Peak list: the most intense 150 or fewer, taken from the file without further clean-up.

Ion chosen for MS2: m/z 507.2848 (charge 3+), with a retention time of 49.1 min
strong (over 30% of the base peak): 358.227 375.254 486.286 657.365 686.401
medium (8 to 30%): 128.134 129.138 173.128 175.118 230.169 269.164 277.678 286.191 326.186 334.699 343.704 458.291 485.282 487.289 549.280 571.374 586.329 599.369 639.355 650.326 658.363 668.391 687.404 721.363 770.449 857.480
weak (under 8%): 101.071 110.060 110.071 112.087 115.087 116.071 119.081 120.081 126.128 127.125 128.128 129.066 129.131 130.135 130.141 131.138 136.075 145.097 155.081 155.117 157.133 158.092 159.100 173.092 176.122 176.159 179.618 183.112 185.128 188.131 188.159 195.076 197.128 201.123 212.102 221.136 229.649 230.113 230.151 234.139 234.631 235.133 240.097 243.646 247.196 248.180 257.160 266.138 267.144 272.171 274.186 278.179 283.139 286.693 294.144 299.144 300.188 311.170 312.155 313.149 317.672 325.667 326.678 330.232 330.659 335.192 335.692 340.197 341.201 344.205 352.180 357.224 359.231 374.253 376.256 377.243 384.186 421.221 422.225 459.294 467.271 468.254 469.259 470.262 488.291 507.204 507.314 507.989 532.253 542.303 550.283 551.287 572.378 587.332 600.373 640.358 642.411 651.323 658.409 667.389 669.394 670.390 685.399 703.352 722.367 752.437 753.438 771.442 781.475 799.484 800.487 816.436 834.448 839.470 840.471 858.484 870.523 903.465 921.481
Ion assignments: {"175.12": "y1", "274.19": "y2", "421.22": "y3", "549.28": "y4", "650.33": "y5", "325.67": "y5^2+", "721.36": "y6", "834.45": "y7", "921.48": "y8", "358.23": "b1", "486.29": "b2", "599.37": "b3", "686.40": "b4", "799.48": "b5", "870.52": "b6", "158.09": "y1-NH3", "257.16": "y2-NH3", "357.22": "y3-CH4SO", "485.28": "y4-CH4SO", "532.25": "y4-NH3", "586.33": "y5-CH4SO", "657.37": "y6-CH4SO", "703.35": "y6-H2O", "352.18": "y6-H2O^2+", "770.45": "y7-CH4SO", "816.44": "y7-H2O", "857.48": "y8-CH4SO", "903.47": "y8-H2O", "469.26": "b2-NH3", "668.39": "b4-H2O", "781.48": "b5-H2O", "330.23": "a1", "458.29": "a2", "571.37": "a3", "658.41": "a4", "145.10": "int(AT-CO)", "155.08": "int(AT-H2O)", "157.13": "int(LA-CO)", "173.09": "int(AT)", "173.13": "int(IS-CO)", "183.11": "int(IS-H2O)", "185.13": "int(LA)", "201.12": "int(IS)", "212.10": "int(TQ-H2O)", "230.11": "int(TQ)", "101.07": "imm. Q", "112.09": "imm. R-NH3", "230.17": "whole tag", "126.13": "reporter ion", "127.13": "reporter ion", "128.13": "reporter ion", "128.13": "reporter ion", "129.13": "reporter ion", "129.14": "reporter ion", "130.14": "reporter ion", "130.14": "reporter ion", "131.14": "reporter ion", "176.12": "y1 iso1", "359.23": "b1 iso1", "422.23": "y3 iso1", "459.29": "a2 iso1", "470.26": "b2-NH3 iso1", "487.29": "b2 iso1", "488.29": "b2 iso2", "550.28": "y4 iso1", "551.29": "y4 iso2", "572.38": "a3 iso1", "587.33": "y5-CH4SO iso1", "600.37": "b3 iso1", "658.36": "y6-CH4SO iso1", "669.39": "b4-H2O iso1", "687.40": "b4 iso1", "722.37": "y6 iso1", "800.49": "b5 iso1", "858.48": "y8-CH4SO iso1"}
Sequences that fit:
  [TMT6plex]-QQISLATQM[Oxidation]VR [99%]
Elemental formula: C61[13C]4H115N18[15N]O20S
Calculated monoisotopic mass: 1518.8391 Da
Error: -4.3 ppm
Neutral mass: 1518.833 Da

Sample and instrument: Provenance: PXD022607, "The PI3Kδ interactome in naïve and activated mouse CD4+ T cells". Sample source (organism): Mus musculus. Sample conditions: material: CD4+ T cell blasts; extract: streptavidin affinity purification; mixed: p110δ-AviTag vs control pull-down, unstimulated vs TCR-stimulated. The digestion used trypsin. The instrument in this experiment was Q Exactive Plus; ions were fragmented by HCD.